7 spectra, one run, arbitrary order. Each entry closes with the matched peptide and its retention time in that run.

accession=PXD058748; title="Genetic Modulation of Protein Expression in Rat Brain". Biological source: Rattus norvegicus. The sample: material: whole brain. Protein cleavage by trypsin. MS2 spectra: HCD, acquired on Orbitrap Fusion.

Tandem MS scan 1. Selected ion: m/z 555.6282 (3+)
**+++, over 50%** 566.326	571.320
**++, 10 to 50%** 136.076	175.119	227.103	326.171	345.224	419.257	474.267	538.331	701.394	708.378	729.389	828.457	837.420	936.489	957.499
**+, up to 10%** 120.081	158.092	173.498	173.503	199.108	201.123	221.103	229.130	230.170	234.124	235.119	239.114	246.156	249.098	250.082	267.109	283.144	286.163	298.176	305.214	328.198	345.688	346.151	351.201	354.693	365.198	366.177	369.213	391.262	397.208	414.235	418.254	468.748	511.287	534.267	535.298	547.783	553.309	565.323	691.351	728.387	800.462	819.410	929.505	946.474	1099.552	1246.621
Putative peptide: [+304.2071]-NFYVEHPEVAR
Confidence: secure, 99%
Runners-up: none close
Assigned peaks:
120.081  immonium F
136.076  immonium Y
158.092  y1-NH3
175.119  y1
199.108  PE-CO internal
227.103  PE internal
229.130  y2-NH3
235.119  HP internal
239.114  EH-CO internal
246.156  y2
249.098  EH-H2O internal
267.109  EH internal
286.163  y5^2
305.214  tag ion
326.171  PEV internal
328.198  y3-NH3
345.224  y3
345.688  y6-H2O^2
354.693  y6^2
366.177  VEH internal
391.262  a1
397.208  PEVA internal
419.257  b1
468.748  y8^2
474.267  y4
538.331  a2
547.783  b6^2
553.309  y5-H2O
566.326  b2
571.320  y5
691.351  y6-NH3
701.394  a3
708.378  y6
729.389  b3
800.462  a4
819.410  y7-H2O
828.457  b4
837.420  y7
929.505  a5
936.489  y8
957.499  b5
1099.552  y9
1246.621  y10
RT (min): 35.7

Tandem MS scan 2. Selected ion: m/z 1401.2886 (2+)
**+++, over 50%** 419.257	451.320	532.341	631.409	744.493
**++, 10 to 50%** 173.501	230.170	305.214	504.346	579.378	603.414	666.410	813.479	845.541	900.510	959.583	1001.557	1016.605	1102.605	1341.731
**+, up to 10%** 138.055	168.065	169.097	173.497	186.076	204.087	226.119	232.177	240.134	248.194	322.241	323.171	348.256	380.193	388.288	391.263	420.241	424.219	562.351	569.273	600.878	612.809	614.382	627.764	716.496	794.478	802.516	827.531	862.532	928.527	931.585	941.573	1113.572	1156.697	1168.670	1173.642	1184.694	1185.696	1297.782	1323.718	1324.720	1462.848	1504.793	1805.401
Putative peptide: [+304.2071]-NLVLTNGPALYPAATTSFSQK[+304.2071]
Confidence: secure, 99%
Runners-up: none close
Assigned peaks:
169.097  PA internal
226.119  GPA internal
240.134  PAA internal
305.214  tag ion
391.263  a1
419.257  b1
451.320  y1
504.346  a2
532.341  b2
562.351  y2-NH3
579.378  y2
603.414  a3
614.382  b3-NH3
631.409  b3
666.410  y3
716.496  a4
744.493  b4
813.479  y4
827.531  b5-H2O
845.541  b5
900.510  y5
931.585  a6
941.573  b6-H2O
959.583  b6
1001.557  y6
1016.605  b7
1102.605  y7
1156.697  a9
1173.642  y8
1184.694  b9
1185.696  b9+i
1297.782  b10
1323.718  y10-H2O
1324.720  y10-H2O+i
1341.731  y10
1504.793  y11
RT (min): 90.5

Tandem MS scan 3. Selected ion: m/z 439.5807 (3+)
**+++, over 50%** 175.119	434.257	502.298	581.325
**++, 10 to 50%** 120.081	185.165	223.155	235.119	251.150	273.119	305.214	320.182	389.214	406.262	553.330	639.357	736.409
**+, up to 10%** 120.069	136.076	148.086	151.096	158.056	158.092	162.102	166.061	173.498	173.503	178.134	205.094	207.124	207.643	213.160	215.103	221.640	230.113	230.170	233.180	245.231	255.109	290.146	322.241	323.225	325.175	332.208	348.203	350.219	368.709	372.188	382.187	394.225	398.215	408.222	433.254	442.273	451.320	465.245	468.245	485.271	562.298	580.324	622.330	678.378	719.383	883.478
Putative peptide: [+304.2071]-EFPHLVDR
Confidence: secure, 99%
Runners-up: none close
Assigned peaks:
120.081  immonium F
158.092  y1-NH3
175.119  y1
185.165  LV-CO internal
207.124  PH-CO internal
213.160  LV internal
215.103  VD internal
223.155  HL-CO internal
235.119  PH internal
251.150  HL internal
273.119  y2-NH3
290.146  y2
305.214  tag ion
320.182  y5^2
348.203  PHL internal
350.219  HLV internal
368.709  y6^2
372.188  y3-NH3
382.187  FPH internal
389.214  y3
406.262  a1
408.222  b4^2
434.257  b1
465.245  HLVD internal
485.271  y4-NH3
502.298  y4
553.330  a2
562.298  PHLVD internal
581.325  b2
622.330  y5-NH3
639.357  y5
678.378  b3
719.383  y6-NH3
736.409  y6
883.478  y7
RT (min): 42.1

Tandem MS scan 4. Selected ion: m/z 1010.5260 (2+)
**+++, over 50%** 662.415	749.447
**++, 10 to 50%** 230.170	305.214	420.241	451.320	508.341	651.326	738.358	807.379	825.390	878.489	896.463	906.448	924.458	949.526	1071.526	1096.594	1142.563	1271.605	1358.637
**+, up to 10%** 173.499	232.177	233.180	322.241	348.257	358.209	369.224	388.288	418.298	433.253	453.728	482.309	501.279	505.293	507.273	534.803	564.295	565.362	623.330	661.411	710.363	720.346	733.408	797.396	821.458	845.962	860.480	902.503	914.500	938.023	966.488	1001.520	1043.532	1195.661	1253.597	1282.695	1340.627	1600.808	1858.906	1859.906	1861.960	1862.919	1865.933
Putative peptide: [+304.2071]-DSGSSSVFAESPGGK[+304.2071]
Confidence: secure, 99%
Runners-up: none close
Assigned peaks:
305.214  tag ion
420.241  b1
451.320  y1
507.273  b2
508.341  y2
564.295  b3
565.362  y3
623.330  a4
651.326  b4
662.415  y4
710.363  a5
720.346  b5-H2O
738.358  b5
749.447  y5
797.396  a6
807.379  b6-H2O
825.390  b6
860.480  y6-H2O
878.489  y6
896.463  a7
906.448  b7-H2O
924.458  b7
949.526  y7
1001.520  parent-H2O^2
1043.532  a8
1071.526  b8
1096.594  y8
1142.563  b9
1195.661  y9
1253.597  b10-H2O
1271.605  b10
1282.695  y10
1340.627  b11-H2O
1358.637  b11
1600.808  y14
RT (min): 40.8

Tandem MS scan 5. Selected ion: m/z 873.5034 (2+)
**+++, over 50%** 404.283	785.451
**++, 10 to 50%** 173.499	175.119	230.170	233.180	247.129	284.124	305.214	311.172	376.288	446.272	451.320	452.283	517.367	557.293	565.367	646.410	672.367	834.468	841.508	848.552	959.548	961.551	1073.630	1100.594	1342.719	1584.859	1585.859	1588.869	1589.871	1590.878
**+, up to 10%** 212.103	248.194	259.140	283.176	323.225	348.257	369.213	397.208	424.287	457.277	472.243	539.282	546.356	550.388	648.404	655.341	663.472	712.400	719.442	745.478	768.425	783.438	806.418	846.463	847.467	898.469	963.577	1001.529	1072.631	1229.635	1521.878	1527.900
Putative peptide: [+304.2071]-VLEVTDLPEGITR
Confidence: secure, 99%
Runners-up: none close
Assigned peaks:
175.119  y1
259.140  y2-NH3
284.124  PEG internal
305.214  tag ion
376.288  a1
397.208  LPEG internal
404.283  b1
446.272  y4
517.367  b2
646.410  b3
655.341  y6-NH3
672.367  y6
745.478  b4
768.425  y7-NH3
785.451  y7
961.551  b6
1001.529  y9
1100.594  y10
1229.635  y11
1342.719  y12
RT (min): 85.1

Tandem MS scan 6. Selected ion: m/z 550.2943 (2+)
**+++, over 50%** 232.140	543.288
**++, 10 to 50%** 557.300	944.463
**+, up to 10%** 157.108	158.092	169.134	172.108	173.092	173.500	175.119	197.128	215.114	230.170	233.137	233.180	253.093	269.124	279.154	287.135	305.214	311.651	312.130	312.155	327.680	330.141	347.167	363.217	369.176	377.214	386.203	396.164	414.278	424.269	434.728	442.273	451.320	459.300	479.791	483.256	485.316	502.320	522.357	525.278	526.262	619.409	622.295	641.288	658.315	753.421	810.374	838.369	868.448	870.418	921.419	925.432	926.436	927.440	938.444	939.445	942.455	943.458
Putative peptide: [+304.2071]-HDPVDGR
Confidence: probable, 95%
Runners-up: none close
Assigned peaks:
157.108  y1-H2O
158.092  y1-NH3
169.134  PV-CO internal
175.119  y1
197.128  PV internal
215.114  y2-NH3
232.140  y2
305.214  tag ion
312.155  DPV internal
330.141  y3-NH3
347.167  y3
369.176  PVDG internal
377.214  b4^2
414.278  a1
434.728  b5^2
442.273  b1
525.278  y5-H2O
526.262  y5-NH3
543.288  y5
557.300  b2
641.288  y6-NH3
658.315  y6
753.421  b4
868.448  b5
RT (min): 12.3

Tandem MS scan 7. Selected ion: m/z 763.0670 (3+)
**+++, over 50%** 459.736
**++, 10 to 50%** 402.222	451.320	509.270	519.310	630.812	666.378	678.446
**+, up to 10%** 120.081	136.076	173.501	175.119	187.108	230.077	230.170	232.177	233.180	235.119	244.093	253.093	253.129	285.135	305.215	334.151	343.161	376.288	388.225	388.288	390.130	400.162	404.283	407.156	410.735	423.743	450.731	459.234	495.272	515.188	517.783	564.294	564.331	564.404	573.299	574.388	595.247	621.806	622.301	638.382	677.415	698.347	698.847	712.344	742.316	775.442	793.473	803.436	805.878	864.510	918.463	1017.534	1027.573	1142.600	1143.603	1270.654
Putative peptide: [+304.2071]-VDFHDVQDYADNIK[+304.2071]
Confidence: secure, 99%
Runners-up: none close
Assigned peaks:
120.081  immonium F
136.076  immonium Y
230.077  DN internal
244.093  QD internal
253.093  HD internal
285.135  FH internal
305.215  tag ion
343.161  DVQ internal
376.288  a1
400.162  DFH internal
402.222  b4^2
404.283  b1
407.156  QDY internal
450.731  b5-H2O^2
451.320  y1
459.736  b5^2
509.270  b6^2
515.188  DFHD internal
519.310  b2
564.294  b7-H2O^2
564.404  y2
573.299  b7^2
621.806  b8-H2O^2
622.301  b8-NH3^2
630.812  b8^2
638.382  a3
666.378  b3
678.446  y3
712.344  b9^2
775.442  a4
793.473  y4
803.436  b4
864.510  y5
918.463  b5
1017.534  b6
1027.573  y6
1142.600  y7
1143.603  y7+i
1270.654  y8
RT (min): 78.7